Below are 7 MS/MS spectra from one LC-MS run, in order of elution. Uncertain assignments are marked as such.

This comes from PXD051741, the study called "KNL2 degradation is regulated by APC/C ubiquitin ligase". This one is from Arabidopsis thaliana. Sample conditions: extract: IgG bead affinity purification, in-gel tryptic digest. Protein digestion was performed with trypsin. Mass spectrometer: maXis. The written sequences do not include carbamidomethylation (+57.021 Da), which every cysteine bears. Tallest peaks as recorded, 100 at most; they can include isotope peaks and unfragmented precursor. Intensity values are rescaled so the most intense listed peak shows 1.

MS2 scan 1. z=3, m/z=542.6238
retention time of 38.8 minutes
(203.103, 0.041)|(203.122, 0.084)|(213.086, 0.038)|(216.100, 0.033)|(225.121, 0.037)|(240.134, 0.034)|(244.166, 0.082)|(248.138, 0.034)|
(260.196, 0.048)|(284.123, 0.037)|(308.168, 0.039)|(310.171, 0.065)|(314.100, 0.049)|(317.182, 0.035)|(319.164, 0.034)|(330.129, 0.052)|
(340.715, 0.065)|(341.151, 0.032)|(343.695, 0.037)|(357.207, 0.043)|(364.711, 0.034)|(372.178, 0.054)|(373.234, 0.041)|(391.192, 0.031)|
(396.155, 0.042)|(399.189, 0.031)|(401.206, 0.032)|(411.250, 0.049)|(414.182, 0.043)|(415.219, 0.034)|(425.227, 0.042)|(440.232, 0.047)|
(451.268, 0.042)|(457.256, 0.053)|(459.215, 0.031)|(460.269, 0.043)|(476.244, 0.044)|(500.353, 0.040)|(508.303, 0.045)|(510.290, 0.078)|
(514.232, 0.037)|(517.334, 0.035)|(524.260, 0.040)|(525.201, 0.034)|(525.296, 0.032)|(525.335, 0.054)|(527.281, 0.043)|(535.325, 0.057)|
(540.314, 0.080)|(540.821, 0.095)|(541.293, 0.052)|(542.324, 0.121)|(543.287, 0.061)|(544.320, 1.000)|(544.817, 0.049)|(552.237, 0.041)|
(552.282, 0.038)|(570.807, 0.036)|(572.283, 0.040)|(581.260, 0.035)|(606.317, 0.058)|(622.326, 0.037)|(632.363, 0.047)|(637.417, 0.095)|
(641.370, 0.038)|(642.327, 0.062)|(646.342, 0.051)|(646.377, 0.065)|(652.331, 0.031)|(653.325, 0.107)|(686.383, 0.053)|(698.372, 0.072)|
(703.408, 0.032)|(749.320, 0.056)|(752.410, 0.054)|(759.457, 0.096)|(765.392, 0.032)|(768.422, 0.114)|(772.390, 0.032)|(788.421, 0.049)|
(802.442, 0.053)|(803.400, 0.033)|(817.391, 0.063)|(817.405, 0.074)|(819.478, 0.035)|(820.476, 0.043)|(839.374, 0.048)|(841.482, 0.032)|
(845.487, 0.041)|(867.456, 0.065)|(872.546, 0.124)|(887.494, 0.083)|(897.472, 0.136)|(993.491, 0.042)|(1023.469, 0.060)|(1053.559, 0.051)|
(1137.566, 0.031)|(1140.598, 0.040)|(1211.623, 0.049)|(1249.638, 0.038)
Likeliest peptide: MVLAASGVEHEELLK - probable, 90%
Explained peaks:
ion	m/z
a2	203.122
y2	260.196
y7-H2O²⁺	440.232
y9²⁺	527.281
y10²⁺	570.807
y11²⁺	606.317
y13²⁺	698.372
y6	768.422
y7	897.472
y9	1053.559
y10	1140.598
y11	1211.623

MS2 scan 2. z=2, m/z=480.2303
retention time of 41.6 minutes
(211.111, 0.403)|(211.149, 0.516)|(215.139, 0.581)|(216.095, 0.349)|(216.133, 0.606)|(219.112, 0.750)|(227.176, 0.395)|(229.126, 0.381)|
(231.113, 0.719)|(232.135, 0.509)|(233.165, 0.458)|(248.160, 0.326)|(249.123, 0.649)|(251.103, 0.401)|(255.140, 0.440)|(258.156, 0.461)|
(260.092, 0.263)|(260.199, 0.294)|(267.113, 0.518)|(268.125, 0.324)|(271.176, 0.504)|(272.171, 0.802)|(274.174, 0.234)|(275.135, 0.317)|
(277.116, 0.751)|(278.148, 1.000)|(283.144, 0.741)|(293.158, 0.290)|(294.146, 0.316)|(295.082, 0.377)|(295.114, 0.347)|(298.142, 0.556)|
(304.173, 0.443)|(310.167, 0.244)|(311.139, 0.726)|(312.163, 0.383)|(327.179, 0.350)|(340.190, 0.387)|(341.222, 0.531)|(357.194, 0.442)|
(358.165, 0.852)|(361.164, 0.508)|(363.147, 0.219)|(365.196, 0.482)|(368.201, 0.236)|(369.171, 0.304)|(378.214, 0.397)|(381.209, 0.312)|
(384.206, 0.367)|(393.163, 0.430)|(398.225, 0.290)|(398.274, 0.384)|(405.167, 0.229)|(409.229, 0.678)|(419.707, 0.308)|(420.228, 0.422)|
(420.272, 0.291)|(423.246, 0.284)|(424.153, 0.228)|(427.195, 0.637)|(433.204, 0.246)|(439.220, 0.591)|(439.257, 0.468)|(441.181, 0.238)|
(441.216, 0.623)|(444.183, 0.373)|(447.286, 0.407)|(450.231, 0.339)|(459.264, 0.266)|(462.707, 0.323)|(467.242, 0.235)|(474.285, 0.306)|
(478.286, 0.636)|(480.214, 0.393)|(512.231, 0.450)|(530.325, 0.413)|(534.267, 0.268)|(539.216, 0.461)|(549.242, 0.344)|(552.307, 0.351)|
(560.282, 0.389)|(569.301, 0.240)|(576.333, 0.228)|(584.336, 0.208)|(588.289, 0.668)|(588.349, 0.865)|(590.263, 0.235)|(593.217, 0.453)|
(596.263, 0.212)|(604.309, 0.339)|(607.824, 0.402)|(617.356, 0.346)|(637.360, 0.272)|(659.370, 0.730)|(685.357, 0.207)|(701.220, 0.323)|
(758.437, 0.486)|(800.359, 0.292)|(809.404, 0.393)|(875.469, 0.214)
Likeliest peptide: unidentified

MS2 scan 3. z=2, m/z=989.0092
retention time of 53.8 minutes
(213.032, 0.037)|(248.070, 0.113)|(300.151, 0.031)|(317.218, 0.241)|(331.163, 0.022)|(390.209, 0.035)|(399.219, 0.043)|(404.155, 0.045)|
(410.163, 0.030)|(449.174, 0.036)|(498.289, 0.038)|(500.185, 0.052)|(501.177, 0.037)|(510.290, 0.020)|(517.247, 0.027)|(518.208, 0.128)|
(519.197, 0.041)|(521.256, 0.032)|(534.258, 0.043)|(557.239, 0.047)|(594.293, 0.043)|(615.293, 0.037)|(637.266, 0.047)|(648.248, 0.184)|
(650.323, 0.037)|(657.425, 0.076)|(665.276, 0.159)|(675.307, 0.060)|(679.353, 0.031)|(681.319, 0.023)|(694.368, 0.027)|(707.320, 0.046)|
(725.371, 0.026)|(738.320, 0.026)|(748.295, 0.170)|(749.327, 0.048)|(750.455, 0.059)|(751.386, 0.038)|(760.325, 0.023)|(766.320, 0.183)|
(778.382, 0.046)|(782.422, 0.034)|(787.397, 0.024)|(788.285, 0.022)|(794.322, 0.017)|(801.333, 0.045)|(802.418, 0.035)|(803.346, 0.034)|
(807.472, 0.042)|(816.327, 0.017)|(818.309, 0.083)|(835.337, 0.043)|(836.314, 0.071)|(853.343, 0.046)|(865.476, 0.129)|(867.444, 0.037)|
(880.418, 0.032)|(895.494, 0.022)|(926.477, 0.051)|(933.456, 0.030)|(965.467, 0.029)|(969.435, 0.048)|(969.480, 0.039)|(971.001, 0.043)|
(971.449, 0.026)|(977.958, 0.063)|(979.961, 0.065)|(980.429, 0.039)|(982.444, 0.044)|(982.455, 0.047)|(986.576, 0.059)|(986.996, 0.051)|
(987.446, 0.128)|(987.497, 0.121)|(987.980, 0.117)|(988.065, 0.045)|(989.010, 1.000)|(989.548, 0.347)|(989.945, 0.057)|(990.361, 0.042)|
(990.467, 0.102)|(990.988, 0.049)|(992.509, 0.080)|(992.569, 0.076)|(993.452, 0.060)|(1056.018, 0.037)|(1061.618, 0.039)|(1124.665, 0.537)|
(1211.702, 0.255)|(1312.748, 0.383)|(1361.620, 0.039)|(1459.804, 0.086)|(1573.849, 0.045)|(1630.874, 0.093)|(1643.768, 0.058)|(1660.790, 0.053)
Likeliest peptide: unknown

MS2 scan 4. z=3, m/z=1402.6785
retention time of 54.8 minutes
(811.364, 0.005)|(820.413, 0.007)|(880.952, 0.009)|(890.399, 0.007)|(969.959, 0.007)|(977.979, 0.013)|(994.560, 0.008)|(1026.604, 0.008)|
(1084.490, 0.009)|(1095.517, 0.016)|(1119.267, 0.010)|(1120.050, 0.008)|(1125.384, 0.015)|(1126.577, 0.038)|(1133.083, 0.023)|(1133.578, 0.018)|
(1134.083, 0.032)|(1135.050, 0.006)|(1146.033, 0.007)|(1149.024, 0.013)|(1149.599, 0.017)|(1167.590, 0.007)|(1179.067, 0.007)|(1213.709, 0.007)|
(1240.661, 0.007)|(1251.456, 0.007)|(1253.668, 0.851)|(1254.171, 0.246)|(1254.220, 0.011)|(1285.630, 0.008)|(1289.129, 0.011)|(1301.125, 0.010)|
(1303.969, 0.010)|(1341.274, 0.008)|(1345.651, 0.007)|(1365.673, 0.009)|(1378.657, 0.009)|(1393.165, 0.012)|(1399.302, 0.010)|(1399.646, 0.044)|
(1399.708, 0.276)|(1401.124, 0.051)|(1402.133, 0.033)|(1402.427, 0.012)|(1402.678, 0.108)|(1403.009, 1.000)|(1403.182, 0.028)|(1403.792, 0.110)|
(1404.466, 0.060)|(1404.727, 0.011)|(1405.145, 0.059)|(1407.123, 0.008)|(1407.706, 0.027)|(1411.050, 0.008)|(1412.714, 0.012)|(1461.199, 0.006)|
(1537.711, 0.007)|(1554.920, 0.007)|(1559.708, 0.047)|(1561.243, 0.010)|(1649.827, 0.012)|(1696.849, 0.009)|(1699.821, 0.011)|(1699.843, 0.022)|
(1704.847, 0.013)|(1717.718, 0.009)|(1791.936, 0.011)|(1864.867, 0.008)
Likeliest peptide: unknown

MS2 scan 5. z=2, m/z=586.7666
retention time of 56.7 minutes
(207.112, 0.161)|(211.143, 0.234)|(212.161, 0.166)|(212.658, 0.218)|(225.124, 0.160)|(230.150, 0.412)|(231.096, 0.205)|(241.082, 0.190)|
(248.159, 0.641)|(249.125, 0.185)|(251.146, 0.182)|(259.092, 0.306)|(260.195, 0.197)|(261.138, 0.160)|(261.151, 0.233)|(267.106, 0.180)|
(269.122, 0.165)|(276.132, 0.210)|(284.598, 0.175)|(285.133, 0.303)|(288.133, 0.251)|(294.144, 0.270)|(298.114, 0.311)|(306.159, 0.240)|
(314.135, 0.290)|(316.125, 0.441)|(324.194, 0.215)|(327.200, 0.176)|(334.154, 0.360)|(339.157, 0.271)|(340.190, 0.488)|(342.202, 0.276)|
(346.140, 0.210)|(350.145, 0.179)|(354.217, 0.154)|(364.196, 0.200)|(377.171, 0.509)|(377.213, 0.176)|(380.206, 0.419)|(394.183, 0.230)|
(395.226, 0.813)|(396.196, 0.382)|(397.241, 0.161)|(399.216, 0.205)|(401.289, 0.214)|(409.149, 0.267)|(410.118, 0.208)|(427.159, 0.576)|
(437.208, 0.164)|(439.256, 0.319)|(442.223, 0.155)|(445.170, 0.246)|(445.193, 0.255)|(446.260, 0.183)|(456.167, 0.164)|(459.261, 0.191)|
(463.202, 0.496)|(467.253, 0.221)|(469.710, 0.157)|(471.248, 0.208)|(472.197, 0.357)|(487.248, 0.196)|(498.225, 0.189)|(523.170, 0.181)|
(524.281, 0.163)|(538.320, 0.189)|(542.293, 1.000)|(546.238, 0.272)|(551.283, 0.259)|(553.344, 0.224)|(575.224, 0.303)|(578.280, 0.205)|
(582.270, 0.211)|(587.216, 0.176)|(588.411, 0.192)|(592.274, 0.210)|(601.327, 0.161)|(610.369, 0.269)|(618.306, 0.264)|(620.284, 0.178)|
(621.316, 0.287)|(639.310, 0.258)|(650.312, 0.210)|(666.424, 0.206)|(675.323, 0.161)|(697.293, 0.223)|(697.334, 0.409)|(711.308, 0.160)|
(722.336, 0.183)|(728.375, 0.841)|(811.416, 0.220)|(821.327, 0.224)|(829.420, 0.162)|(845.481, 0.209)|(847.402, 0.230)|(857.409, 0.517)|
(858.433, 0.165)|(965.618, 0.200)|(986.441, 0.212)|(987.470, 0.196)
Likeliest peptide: no confident match

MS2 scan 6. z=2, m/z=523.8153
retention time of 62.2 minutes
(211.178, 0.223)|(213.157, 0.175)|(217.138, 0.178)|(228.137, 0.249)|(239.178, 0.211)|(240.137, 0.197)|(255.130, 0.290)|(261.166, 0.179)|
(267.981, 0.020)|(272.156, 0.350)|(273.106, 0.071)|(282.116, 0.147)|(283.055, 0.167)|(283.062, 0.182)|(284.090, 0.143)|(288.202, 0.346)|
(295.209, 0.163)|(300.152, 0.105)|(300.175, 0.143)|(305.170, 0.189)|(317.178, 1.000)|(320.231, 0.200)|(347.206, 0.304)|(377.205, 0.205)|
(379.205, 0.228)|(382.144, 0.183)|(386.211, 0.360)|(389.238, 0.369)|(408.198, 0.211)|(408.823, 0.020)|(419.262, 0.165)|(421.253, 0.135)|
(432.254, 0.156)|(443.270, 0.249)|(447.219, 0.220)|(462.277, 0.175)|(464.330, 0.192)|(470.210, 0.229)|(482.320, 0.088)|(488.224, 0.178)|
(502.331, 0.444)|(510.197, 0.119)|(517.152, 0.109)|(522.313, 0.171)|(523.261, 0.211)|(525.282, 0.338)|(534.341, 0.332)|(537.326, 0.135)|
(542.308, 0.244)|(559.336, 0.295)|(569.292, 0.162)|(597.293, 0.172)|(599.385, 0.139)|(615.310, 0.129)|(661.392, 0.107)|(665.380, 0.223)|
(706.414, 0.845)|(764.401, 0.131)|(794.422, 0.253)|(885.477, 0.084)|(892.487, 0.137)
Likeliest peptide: GLGLFGLLEK - likely, 70%
Explained peaks:
ion	m/z
b3	228.137
y3	389.238
y4	502.331
y5-NH3	542.308
y5	559.336
y6	706.414

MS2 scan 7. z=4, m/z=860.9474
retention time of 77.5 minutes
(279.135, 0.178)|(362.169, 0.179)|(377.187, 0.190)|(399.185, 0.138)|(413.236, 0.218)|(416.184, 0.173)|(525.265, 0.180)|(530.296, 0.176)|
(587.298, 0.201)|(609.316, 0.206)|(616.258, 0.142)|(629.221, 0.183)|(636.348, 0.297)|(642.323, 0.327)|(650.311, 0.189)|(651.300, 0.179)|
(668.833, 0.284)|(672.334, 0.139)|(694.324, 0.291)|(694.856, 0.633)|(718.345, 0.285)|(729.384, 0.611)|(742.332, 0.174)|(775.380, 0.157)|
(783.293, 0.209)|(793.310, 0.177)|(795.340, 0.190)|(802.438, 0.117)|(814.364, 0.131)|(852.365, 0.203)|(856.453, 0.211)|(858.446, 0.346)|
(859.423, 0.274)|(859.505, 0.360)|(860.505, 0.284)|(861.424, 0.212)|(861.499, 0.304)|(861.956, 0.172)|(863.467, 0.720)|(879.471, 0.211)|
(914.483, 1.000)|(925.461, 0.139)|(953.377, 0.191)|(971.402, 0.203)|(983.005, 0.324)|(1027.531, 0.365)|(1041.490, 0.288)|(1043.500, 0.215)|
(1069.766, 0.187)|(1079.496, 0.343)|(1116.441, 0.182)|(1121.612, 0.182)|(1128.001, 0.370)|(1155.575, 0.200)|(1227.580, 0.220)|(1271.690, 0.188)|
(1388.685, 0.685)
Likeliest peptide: EFIHVHPNIAIWLADAPQPVLEVMEEVSEK - possible, 60%
Explained peaks:
ion	m/z
b11²⁺	636.348
y12²⁺	694.856
b12²⁺	729.384
precursor-H2O⁴⁺	856.453
b16²⁺	914.483
y9	1079.496
b11	1271.690
y12	1388.685